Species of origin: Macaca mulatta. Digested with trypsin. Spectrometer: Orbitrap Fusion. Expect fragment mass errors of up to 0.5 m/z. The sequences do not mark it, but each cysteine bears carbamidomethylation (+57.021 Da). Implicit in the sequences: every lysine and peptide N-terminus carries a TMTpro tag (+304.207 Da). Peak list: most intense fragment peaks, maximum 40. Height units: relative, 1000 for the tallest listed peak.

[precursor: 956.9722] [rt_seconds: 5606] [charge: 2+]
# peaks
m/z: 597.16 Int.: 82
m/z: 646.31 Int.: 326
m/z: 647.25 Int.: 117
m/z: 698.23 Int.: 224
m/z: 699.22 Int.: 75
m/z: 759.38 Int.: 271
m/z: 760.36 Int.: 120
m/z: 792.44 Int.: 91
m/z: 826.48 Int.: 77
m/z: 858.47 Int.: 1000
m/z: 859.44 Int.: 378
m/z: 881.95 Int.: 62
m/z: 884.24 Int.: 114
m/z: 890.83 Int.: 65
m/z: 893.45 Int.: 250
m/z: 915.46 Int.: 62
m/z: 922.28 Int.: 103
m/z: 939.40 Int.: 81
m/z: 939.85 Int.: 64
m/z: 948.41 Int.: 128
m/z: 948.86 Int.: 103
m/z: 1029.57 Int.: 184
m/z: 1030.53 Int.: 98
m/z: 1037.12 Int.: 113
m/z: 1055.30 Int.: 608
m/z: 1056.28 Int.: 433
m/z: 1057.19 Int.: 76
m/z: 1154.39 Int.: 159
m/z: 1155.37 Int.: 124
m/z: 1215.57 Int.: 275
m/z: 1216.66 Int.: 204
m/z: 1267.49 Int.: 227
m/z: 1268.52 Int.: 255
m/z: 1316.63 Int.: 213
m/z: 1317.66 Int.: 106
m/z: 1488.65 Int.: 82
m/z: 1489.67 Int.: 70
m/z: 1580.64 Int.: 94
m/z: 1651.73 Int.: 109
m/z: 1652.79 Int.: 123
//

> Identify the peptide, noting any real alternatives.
{"GQGVLVGNWTGDYQD": "almost certain"}

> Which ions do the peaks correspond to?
{"b6": 858.47, "y9": 1055.30, "y9 13C": 1056.28, "b6 13C": 859.44, "b4": 646.31, "b9": 1215.57, "b5": 759.38, "y11": 1267.49, "y6": 698.23, "b10": 1316.63, "b9 13C": 1216.66, "b8": 1029.57, "y10": 1154.39, "y10 13C": 1155.37, "b13 13C": 1652.79, "b5 13C": 760.36, "b4 13C": 647.25, "y7": 884.24, "b13": 1651.73, "b10 13C": 1317.66, "precursor-NH3^2": 948.86, "b8 13C": 1030.53, "b12": 1488.65, "y5": 597.16, "y6 13C": 699.22, "b12 13C": 1489.67, "b7": 915.46}

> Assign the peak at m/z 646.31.
The identity of the m/z 646.31 peak is b4: the first 4 residues (GQGV), charge 1+.

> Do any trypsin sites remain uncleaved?
Missed cleavages: none.